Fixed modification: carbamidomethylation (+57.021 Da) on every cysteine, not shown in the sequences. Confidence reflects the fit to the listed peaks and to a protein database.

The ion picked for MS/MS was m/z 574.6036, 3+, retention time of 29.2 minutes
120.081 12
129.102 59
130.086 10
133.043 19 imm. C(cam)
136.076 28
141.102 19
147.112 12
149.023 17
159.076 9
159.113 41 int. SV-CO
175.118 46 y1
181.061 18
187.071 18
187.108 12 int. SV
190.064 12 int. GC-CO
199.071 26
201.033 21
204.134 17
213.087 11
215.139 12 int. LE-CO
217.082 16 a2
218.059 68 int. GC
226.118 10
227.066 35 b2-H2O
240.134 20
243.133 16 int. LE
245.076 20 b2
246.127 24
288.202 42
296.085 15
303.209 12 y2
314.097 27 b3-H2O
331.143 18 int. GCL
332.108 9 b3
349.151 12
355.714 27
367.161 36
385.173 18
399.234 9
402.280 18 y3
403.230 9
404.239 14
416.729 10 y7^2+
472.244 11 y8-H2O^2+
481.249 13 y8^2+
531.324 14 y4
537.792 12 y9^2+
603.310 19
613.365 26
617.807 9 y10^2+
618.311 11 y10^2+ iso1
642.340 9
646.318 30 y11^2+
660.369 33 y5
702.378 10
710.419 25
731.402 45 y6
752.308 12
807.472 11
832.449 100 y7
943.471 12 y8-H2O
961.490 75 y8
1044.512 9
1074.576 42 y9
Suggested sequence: EDSVGCLETAEEVKR [confident, 99%]
Molecular formula: C69H116N20O29S
Error: -2.8 ppm
Bond coverage: 13 of 14
Protein match: Myosin-9 (MYH9, P35579)
Protein positions: 1374-1388
Protein's organism: Homo sapiens
Order not shown by the fragments: E1-D2

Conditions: Sample organism: Homo sapiens. The sample: clinical group: rheumatoid arthritis; material: CD14+ monocytes; treatment: tocilizumab; time: 4 months; method: LC-MS/MS Q Exactive. Fragmented by HCD.